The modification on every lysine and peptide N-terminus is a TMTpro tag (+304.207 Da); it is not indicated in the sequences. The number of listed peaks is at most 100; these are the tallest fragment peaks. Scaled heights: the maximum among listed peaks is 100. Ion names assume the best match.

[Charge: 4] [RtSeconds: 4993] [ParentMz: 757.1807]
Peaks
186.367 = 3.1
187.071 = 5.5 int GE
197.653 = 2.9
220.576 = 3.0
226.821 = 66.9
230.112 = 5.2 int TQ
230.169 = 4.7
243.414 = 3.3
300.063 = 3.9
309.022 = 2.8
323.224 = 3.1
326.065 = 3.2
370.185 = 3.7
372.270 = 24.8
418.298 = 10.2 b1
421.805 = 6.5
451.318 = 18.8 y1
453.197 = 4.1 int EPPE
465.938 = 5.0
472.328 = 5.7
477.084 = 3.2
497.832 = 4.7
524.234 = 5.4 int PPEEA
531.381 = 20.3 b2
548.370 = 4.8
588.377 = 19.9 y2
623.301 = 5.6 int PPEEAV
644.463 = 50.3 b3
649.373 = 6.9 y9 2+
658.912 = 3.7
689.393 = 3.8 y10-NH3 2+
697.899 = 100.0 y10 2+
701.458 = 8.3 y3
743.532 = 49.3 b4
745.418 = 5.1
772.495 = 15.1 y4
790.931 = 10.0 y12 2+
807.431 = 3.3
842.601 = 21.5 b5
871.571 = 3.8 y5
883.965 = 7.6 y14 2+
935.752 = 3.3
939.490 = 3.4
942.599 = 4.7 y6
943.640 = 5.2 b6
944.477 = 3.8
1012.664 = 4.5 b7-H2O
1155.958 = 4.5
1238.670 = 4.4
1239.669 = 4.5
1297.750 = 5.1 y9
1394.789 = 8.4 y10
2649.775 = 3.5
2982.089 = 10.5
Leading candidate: LLIVVTSTQGEGEPPEEAVALHK
ID confidence: 0.99
Molecular formula: C123[13C]14H227N29[15N]4O42; Monoisotopic mass: 3024.6992 Da; Mass error: -1.8 ppm; Explained intensity: 66%; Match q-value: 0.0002; Residues the ladder does not order: S7-Q9, G10-E11, G12-E13, P15-E17

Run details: The digest was prepared with trypsin. Acquisition was done on Orbitrap Fusion Lumos.